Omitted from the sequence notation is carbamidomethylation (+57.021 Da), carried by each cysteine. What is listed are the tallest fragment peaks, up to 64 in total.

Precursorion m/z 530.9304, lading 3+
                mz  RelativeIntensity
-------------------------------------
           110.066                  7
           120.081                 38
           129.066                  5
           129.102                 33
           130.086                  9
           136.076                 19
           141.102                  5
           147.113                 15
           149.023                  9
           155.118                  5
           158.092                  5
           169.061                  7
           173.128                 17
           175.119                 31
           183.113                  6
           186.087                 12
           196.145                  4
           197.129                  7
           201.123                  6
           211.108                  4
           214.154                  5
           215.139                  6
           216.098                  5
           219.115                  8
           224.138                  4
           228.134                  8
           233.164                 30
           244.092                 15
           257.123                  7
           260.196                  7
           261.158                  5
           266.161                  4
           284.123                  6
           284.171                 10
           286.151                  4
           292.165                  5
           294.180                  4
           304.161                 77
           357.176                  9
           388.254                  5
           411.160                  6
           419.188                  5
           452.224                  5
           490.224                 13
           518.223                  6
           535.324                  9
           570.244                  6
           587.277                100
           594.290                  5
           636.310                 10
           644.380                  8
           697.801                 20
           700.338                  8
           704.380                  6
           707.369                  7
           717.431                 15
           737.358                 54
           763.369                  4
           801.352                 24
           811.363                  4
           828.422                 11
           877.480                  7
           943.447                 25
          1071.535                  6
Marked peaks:
136.08: imm Y
158.09: y1-NH3
175.12: y1
211.11: b2-NH3
228.13: b2
284.12: int. PAD
286.15: y2-H2O
304.16: y2
357.18: b3
419.19: y3
490.22: y4
587.28: y5
828.42: y7
943.45: y8
1071.54: y9
Possible identities:
#1 INEYKDQLPADER: confident
Chemical formula: C68H107N19O25
Error: +0.5 ppm
Source protein: Putative heat shock protein 70 (Hsp70) (A0A3Q0KK62)
Location: 573-585
Measured neutral mass: 1589.769 Da

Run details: The analysed material came from Schistosoma mansoni. For digestion, trypsin was used.